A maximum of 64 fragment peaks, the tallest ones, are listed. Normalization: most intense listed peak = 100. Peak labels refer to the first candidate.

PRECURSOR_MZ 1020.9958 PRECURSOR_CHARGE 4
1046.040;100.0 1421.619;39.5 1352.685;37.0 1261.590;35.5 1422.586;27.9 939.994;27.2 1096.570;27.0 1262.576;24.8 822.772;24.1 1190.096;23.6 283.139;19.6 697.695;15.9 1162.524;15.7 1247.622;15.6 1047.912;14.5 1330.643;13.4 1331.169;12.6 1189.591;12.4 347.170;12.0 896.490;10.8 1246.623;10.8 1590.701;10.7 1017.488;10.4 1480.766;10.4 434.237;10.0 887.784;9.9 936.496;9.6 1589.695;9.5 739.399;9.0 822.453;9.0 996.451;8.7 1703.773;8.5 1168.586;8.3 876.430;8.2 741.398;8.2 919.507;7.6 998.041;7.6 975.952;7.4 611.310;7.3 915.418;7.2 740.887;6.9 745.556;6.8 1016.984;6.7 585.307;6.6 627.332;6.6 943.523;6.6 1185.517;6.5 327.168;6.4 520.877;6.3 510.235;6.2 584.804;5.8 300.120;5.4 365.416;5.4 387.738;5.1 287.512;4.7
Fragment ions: 585.307 is y4, 1168.586 is y10, 584.804 is y10(2+), 1352.685 is y12, 1480.766 is y13, 740.887 is y13(2+), 896.490 is y16(2+), 939.994 is y17(2+), 1046.040 is y19(2+), 697.695 is y19(3+), 1096.570 is y20(2+), 1189.591 is y21(2+), 1246.623 is y22(2+), 347.170 is b3, 510.235 is b4, 1162.524 is b10, 1261.590 is b11, 1421.619 is b12, 1589.695 is b14, 1703.773 is b15, 1185.517 is b21-17(2+), 283.139 is int. PAN, 300.120 is int. PDS, 327.168 is int. SPAA, 1190.096 is y21(2+) 13C, 1590.701 is b14 13C
Shortlist:
1) AFQYVETHGEVC[Carbamidomethyl]PANWTPDSPTIKPSPAASKEYFQK 90%
Modified residues: carbamidomethylation on C12; Formula: C185H270N46O57S; Theoretical neutral mass: 4079.9364 Da; Precursor mass error: +4.3 ppm; Share of listed intensity explained: 61%; From protein: Thioredoxin-dependent peroxide reductase, mitochondrial (PRDX3, P30048); Protein positions: 218-253; Measured neutral mass: 4079.954 Da; Order not fixed by the main ion series: A1-Q3, V5-E10, P13-A14, P18-D19, P21-I23, P25-S26, P27-E32, Y33-K36

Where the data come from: The study covers Homo sapiens and Mus musculus. Proteins were subjected to digestion with trypsin. The instrument was Q Exactive.